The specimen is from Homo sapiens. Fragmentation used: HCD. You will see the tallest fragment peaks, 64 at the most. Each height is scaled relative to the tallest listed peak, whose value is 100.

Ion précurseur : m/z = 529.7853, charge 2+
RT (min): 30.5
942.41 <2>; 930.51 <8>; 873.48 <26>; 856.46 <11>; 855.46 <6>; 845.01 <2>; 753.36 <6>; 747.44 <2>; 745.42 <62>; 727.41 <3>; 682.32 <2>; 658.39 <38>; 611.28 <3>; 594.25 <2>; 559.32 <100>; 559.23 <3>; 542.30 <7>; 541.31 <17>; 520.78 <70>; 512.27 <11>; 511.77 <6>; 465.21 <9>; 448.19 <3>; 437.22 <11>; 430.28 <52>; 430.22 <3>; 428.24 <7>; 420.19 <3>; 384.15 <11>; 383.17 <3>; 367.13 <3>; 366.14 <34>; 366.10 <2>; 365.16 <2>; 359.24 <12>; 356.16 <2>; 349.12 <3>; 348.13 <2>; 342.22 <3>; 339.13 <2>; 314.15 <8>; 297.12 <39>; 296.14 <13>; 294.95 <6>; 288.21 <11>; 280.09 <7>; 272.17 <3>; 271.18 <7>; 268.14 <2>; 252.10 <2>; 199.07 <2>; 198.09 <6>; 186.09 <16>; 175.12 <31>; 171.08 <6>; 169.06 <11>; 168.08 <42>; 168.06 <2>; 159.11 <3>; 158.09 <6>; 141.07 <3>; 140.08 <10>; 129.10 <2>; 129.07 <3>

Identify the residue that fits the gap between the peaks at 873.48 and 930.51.
With a residue mass of 57.02, glycine (G) matches the gap of 57.03.

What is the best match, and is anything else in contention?
  QGQSVEAALR	0.99

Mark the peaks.
175.12 (y1); 288.21 (y2); 359.24 (y3); 430.28 (y4); 559.32 (y5); 658.39 (y6); 745.42 (y7); 873.48 (y8); 930.51 (y9); 186.09 (b2); 314.15 (b3); 271.18 (y2-17); 342.22 (y3-17); 541.31 (y5-18); 727.41 (y7-18); 855.46 (y8-18); 856.46 (y8-17); 428.24 (y8-18^2); 168.08 (b2-18); 169.06 (b2-17); 296.14 (b3-18); 297.12 (b3-17); 383.17 (b4-18); 384.15 (b4-17); 611.28 (b6-18); 682.32 (b7-18); 753.36 (b8-18); 158.09 (a2); 520.78 (precursor-18^2)

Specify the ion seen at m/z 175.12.
m/z 175.12: y1, the last residue (R), charge 1+.